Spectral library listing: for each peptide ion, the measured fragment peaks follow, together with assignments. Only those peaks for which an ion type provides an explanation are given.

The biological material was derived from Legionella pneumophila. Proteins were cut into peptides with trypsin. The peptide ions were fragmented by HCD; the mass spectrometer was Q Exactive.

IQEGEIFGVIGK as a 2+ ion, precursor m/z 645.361
101.071 0.17 (imm Q);
102.055 0.13 (imm E);
120.081 0.30 (imm F);
129.103 0.24 (y1-18);
130.086 0.17 (y1-17);
147.113 0.21 (y1);
186.124 0.09 (y2-18);
187.108 0.08 (y2-17);
204.134 0.48 (y2);
214.155 0.07 (a2);
225.124 0.47 (b2-17);
242.150 1.00 (b2);
300.155 0.31 (internal GEI);
304.165 0.07 (internal FGV);
316.114 0.08 (internal EGE);
317.218 0.40 (y3);
371.193 0.15 (b3);
411.188 0.08 (b4-17);
416.287 0.06 (y4);
417.250 0.08 (internal IFGV);
473.309 0.40 (y5);
540.230 0.12 (b5-17);
579.812 0.30 (y11-18^2);
620.377 0.53 (y6);
733.462 0.27 (y7);
862.505 0.09 (y8);
919.525 0.59 (y9);
1030.559 0.16 (y10-18);
1048.568 0.97 (y10);
1159.599 0.24 (y11-17);
1176.627 0.07 (y11)
Estimated probability: 99%

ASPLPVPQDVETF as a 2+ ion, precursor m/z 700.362
102.055 0.06 (imm E);
120.081 0.75 (imm F);
131.082 0.05 (a2);
159.076 0.09 (b2);
166.086 0.99 (y1);
238.119 0.67 (b3-18);
249.123 0.11 (y2-18);
256.129 0.49 (b3);
267.134 0.71 (y2);
298.176 0.13 (internal SPL);
308.197 0.17 (internal PLP);
341.146 0.75 (internal PQD);
341.218 0.40 (a4);
344.145 0.08 (internal DVE);
351.203 0.07 (b4-18);
369.213 0.33 (b4);
378.166 0.06 (y3-18);
407.265 0.39 (internal PLPV);
422.239 0.07 (internal PVPQ);
438.271 0.07 (a5);
440.214 0.66 (internal VPQD);
445.192 0.05 (internal DVET);
466.267 0.17 (b5);
537.267 0.15 (internal PVPQD);
537.339 0.18 (a6);
547.324 0.17 (b6-18);
565.335 0.47 (b6);
569.257 0.68 (internal PQDVE);
636.336 0.12 (internal PVPQDV);
670.305 0.28 (internal PQDVET);
817.374 0.34 (y7-18);
835.384 1.00 (y7);
1013.496 0.06 (y9-18);
1031.503 0.09 (y9);
1133.583 0.05 (b11)
Estimated probability: 99%

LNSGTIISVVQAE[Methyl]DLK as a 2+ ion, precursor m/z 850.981
101.071 0.11 (imm Q);
129.102 0.24 (y1-18);
147.113 0.20 (y1);
200.139 0.13 (a2);
211.108 0.15 (b2-17);
228.134 0.57 (b2);
246.109 0.11 (internal SGT);
260.197 0.19 (y2);
315.166 0.20 (b3);
343.161 0.10 (internal QAE[Methyl]);
360.152 0.11 (internal NSGT);
375.224 0.15 (y3);
455.225 0.27 (b5-18);
456.209 0.11 (b5-17);
473.236 0.11 (b5);
518.282 0.16 (y4);
568.310 0.27 (b6-18);
569.292 0.15 (b6-17);
586.320 0.11 (b6);
589.319 0.26 (y5);
717.378 0.21 (y6);
816.447 0.44 (y7);
915.516 0.22 (y8);
1002.547 1.00 (y9);
1115.632 0.87 (y10);
1228.717 0.25 (y11);
1386.789 0.12 (y13);
1473.817 0.16 (y14)
Estimated probability: 90%